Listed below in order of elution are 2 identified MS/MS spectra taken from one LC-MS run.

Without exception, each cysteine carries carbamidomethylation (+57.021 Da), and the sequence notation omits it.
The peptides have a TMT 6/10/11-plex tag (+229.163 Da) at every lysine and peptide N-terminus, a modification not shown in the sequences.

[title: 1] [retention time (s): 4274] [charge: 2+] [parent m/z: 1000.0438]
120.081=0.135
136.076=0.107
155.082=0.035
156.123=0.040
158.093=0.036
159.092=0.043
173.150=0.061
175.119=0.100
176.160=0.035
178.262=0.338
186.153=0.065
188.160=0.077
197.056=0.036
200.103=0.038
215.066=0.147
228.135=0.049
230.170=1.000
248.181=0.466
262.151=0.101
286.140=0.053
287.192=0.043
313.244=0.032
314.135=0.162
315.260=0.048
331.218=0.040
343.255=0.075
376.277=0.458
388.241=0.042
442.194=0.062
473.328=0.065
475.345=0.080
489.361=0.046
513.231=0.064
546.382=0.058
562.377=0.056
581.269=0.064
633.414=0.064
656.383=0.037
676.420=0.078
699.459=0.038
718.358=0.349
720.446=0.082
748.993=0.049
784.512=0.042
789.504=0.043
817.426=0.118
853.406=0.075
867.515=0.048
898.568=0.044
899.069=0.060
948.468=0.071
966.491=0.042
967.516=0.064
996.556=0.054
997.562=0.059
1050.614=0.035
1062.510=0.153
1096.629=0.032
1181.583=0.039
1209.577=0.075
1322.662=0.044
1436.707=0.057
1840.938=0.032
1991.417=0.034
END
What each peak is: Imm-F 120.081 | whole tag 230.170 | b1 287.192 | y1 376.277 | b2 388.241 | y2 475.345 | y3 562.377 | y4 676.420 | b6 718.358 | y5 789.504 | b7 817.426 | b8 948.468 | y7 1050.614 | b9 1062.510 | a10 1181.583 | b10 1209.577 | b11 1322.662 | b12 1436.707
Potential peptides:
  GTGGTDVMNFLNSVK with an M+1 precursor, probability 99%

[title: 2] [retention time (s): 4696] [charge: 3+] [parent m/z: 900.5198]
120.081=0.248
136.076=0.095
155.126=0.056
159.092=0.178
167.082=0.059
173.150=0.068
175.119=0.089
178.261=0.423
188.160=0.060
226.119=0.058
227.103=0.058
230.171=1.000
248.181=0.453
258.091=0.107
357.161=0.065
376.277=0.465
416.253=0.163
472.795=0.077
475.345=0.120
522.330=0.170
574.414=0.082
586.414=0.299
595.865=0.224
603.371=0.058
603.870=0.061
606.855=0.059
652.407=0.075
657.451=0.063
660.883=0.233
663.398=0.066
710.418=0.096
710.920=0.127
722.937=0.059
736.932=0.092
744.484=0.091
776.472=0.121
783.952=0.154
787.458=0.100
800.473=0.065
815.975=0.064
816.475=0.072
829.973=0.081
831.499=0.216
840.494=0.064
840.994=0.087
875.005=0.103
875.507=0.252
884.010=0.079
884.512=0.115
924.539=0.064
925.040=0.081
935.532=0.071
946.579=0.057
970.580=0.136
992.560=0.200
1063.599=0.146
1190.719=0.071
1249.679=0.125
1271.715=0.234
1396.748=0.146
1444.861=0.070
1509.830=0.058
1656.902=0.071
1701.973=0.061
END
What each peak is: Imm-F 120.081 | Imm-W 159.092 | whole tag 230.171 | y1 376.277 | b3++ 416.253 | b4++ 472.795 | b5++ 522.330 | y3 586.414 | b6++ 595.865 | b7++ 652.407 | y4 657.451 | y5 744.484 | b3 831.499 | y7 992.560 | y8 1063.599 | b6 1190.719 | y9 1249.679 | y10 1396.748 | y11 1509.830 | y12 1656.902
Potential peptides:
  KEDLVFIFWAPESAPLK + a sodium ion in place of a proton (+21.982 Da) (site open), probability 90%

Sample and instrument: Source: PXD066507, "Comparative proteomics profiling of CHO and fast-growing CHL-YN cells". Sample organism: Cricetulus griseus. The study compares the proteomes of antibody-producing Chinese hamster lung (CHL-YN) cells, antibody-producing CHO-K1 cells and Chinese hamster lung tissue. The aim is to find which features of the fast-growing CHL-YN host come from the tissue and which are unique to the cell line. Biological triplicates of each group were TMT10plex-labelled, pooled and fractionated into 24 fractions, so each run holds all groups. RIPA lysis, DTT/iodoacetamide, SP3 cleanup, on-bead trypsin digestion, TMT10plex labelling, pooling, basic reversed-phase fractionation into 24 fractions; nanoLC C18 90 min gradient, Orbitrap Fusion Lumos, data-dependent top-15 HCD MS2. Experimental condition: tmt channels: CHO-K1-IgG cells, CHL-YN-IgG cells, lung tissue (triplicates); fraction: 24. Digested with trypsin. Precursors were fragmented using HCD; instrument: Orbitrap Fusion Lumos.